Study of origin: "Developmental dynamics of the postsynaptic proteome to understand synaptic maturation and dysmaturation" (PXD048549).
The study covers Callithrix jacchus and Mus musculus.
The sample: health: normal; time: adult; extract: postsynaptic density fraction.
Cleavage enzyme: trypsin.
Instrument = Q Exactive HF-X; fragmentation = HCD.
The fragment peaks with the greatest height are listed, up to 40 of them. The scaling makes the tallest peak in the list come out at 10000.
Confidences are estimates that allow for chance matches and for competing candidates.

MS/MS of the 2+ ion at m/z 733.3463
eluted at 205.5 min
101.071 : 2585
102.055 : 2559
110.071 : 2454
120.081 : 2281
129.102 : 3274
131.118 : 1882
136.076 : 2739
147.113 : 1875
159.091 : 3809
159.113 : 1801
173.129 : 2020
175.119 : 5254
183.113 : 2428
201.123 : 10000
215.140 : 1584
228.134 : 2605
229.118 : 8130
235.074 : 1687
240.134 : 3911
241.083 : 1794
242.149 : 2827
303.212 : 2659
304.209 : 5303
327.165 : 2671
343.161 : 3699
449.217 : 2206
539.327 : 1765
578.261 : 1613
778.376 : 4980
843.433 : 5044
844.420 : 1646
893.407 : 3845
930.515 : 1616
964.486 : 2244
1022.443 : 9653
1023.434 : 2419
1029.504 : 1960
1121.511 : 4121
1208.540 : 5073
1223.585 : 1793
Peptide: GSLSVEDSLEC(+58.01)LR
Confidence in the match: 0.99
Modified residues: carboxymethylation on C11
Chemical formula: C59H100N16O25S
Theoretical neutral mass: 1464.6766 Da
Precursor error: +1.0 ppm
Backbone bonds with an ion: 8 of 12
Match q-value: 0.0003
Measured neutral mass: 1464.678 Da
Specificity: one end was not made by the enzyme
Order taken from the database: G1-L3, S8-L9, C11-L12
Annotated peaks:
1022.443,y8
175.119,y1
1208.540,y10
778.376,y6
1121.511,y9
240.134,b3-H2O
893.407,y7
327.165,b4-H2O
102.055,imm(E)
449.217,y3
578.261,y4